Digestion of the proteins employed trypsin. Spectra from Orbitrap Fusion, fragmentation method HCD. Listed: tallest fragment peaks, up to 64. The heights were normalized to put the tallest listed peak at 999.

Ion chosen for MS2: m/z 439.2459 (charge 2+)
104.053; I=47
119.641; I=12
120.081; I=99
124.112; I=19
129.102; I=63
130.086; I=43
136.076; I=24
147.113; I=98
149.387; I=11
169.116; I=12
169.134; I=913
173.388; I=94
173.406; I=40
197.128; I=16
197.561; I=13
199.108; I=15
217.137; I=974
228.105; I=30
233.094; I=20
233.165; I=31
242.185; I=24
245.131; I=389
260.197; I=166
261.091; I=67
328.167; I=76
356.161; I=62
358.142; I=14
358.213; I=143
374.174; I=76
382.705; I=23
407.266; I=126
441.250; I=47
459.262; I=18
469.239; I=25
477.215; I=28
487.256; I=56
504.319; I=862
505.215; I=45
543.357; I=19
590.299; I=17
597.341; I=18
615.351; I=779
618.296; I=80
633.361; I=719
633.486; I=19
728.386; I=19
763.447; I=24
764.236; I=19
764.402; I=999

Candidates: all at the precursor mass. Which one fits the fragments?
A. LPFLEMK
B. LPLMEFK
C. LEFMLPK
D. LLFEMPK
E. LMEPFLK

E

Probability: 99%
Labelled peaks:
147.11: y1
260.20: y2
407.27: y3
504.32: y4
633.36: y5
764.40: y6
382.71: y6++
245.13: b2
374.17: b3
618.30: b5
129.10: y1-H2O
130.09: y1-NH3
242.19: y2-H2O
615.35: y5-H2O
356.16: b3-H2O
217.14: a2
590.30: a5
233.09: int. ME-CO
261.09: int. ME
358.14: int. MEP
358.21: int. PFL
487.26: int. EPFL
505.22: int. MEPF
104.05: imm M
120.08: imm F